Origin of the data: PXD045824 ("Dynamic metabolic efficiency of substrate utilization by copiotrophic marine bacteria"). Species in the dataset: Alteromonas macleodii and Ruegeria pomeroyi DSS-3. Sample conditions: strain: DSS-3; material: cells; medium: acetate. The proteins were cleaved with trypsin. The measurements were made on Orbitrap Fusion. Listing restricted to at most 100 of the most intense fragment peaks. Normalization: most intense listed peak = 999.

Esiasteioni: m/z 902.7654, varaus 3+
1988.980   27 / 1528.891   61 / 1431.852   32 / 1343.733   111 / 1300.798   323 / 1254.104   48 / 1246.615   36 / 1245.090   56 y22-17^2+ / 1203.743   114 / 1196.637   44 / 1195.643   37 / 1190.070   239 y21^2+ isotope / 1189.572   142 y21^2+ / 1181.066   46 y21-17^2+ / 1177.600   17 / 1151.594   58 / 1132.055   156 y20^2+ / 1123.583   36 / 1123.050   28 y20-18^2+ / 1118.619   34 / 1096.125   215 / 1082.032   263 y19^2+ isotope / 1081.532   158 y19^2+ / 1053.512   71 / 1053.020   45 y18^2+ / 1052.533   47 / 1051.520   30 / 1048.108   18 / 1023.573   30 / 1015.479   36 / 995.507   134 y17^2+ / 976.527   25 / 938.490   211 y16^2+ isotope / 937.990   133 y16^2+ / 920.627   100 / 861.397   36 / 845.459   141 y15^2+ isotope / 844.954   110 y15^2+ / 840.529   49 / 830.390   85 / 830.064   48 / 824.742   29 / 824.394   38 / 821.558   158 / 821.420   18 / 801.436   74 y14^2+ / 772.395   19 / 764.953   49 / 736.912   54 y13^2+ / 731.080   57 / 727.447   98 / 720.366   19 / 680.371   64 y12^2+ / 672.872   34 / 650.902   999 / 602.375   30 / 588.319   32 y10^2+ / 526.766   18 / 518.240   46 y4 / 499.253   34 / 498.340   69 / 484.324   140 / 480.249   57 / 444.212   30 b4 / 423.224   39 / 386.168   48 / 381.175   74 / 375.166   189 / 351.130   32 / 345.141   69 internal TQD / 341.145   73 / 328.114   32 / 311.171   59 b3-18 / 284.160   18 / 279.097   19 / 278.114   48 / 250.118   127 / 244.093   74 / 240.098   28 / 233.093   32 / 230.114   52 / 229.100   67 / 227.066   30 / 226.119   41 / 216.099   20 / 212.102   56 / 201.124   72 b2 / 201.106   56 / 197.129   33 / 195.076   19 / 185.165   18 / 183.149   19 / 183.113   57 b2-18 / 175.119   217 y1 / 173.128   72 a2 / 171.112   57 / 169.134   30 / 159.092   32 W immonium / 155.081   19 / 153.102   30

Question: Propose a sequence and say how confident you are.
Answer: VTQDTGDDWSEIALSISTLRPMDR
How sure: 90%

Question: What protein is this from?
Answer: DUF4139 domain-containing protein (SPO3713, Q5LM51, Ruegeria pomeroyi), residues 278 to 301.

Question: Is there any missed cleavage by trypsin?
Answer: Missed sites: 0.

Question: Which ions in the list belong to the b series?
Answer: b2 and b4.

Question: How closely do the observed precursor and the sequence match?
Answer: With a calculated m/z of 902.7728, the error comes to -8.2 ppm.